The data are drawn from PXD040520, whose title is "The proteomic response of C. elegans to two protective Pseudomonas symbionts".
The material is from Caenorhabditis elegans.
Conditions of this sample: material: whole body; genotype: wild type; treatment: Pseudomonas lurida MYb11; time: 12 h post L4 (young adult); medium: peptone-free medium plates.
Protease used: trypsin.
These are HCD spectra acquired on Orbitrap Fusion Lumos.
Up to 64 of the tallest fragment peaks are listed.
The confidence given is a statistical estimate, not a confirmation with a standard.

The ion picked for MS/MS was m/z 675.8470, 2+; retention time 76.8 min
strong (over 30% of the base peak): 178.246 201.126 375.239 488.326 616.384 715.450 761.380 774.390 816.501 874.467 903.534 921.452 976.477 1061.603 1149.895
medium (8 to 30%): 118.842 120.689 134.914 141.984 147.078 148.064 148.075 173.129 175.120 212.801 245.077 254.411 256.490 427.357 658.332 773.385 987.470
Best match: SSDGTSTVQLISR
Chance of being right: 99%
Chemical formula: C54H95N17O23 | Calculated monoisotopic mass: 1349.6787 Da | Precursor mass error: +0.6 ppm | Matched intensity: 49% | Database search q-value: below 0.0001 | Protein match: Sphingomyelin synthase-related 1 (F53B1.2, Q20696) | Position in protein: 149-161 | Order taken from the database: S1-D3, G4-T5, I11-S12
Fragment annotation: 175.120 (y1+); 375.239 (y3+); 488.326 (y4+); 616.384 (y5+); 715.450 (y6+); 816.501 (y7+); 903.534 (y8+); 1061.603 (y10+); 976.477 (b10+); 147.078 (a2+); 173.129 (int. TV-CO); 201.126 (int. TV)